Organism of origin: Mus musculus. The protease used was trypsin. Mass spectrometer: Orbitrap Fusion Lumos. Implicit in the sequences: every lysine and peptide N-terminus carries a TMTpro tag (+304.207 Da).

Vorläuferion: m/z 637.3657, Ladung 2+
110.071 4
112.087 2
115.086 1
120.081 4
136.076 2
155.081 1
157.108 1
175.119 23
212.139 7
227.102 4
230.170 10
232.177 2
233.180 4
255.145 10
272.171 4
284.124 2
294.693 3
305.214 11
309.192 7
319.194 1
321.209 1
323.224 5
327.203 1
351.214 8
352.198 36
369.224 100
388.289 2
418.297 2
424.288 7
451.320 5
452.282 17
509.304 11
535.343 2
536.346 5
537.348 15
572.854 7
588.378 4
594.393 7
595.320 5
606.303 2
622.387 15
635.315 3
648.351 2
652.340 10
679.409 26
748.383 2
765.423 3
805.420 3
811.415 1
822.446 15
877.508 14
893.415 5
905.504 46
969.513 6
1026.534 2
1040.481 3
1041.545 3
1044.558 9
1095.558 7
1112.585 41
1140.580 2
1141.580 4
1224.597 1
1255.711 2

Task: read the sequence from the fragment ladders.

The 2+ precursor ion, m/z 637.3657, has neutral mass 1272.717 Da.

Here is the y series, read from the C-terminus and starting from water plus a proton (19.018):
y1 175.119: +156.101 = R
y2 272.171: +97.052 = P
y3 369.224: +97.053 = P
y5 595.320: +226.096 = a gap consistent with E + P
y6 652.340: +57.020 = G
y7 765.423: +113.083 = L/I
y8 822.446: +57.023 = G
Remaining mass between the last y ion and MH+: 451.28 = F with the terminal +304.21

b series, read from the N-terminus, beginning at a proton (1.007):
b1 452.282: +451.275 = F with the terminal +304.21
b2 509.304: +57.022 = G
b3 622.387: +113.083 = L/I
b4 679.409: +57.022 = G
b6 905.504: +226.095 = a gap consistent with E + P
Step from the final b ion to the whole peptide (MH+ - H2O): 350.21 = a stretch that the mass alone does not identify

Sequence with mass gaps: FGLG{226.095}PPR. Mass does not tell L from I, so L stands for either.

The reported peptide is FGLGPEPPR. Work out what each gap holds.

226.095 Da is PE, whose residues add up to 226.095.
Its calculated mass is 1272.715 Da, and the precursor gives 1272.717.

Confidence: 99%
Fragment assignments:
- R-NH3 immonium, 112.087
- F immonium, 120.081
- internal-GP, 155.081
- y1-H2O, 157.108
- y1, 175.119
- internal-PE, 227.102
- y2-NH3, 255.145
- y2, 272.171
- internal-GPE, 284.124
- intact tag, 305.214
- y3-H2O, 351.214
- y3-NH3, 352.198
- y3, 369.224
- a1, 424.288
- b1, 452.282
- b2, 509.304
- a3, 594.393
- y5, 595.320
- b3, 622.387
- y6-NH3, 635.315
- y6, 652.340
- b4, 679.409
- y7, 765.423
- y8-NH3, 805.420
- y8, 822.446
- a6, 877.508
- b6, 905.504